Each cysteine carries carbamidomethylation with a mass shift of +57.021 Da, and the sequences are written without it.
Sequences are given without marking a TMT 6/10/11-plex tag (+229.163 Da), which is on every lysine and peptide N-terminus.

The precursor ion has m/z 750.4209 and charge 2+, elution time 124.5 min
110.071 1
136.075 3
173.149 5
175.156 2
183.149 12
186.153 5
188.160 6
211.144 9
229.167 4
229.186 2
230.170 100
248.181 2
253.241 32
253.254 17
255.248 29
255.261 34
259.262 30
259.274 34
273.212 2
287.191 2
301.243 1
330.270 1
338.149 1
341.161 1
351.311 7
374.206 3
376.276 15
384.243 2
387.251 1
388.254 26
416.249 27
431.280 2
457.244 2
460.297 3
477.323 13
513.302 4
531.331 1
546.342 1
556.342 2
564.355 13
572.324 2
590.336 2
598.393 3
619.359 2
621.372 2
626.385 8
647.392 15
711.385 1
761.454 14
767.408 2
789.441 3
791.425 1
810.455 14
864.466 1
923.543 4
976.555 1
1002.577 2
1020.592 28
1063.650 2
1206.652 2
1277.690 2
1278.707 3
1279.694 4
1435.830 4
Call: WPLYM(+15.99)STK
ID confidence: secure, 99%
Mods: oxidation on M5
Elemental formula: C65[13C]8H112N12[15N]2O17S
Monoisotopic mass: 1498.8260 Da
Precursor error: +0.9 ppm
Residues the ladder does not order: none
Identified fragments:
imm. Y 136.075
cleaved tag 230.170
internal PLY 374.206
y1 376.276
a1 388.254
b1 416.249
y2-NH3 460.297
y2 477.323
b2 513.302
y3-H2O 546.342
y3 564.355
a3 598.393
b3 626.385
y4-CH4SO 647.392
y4 711.385
a4 761.454
b4 789.441
y5-CH4SO 810.455
y6-CH4SO 923.543
y7-CH4SO 1020.592

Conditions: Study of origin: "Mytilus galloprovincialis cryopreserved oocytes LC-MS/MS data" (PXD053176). The sample was prepared from Mytilus galloprovincialis. Recorded for this sample: material: oocytes; multiplexed conditions: seawater control, DMSO 1.5 M, ethylene glycol 1.5 M, each cryoprotectant with flash freezing or monitored slow freezing; fraction: 8. Cleaved with trypsin. The mass spectrometer was LTQ Orbitrap Elite.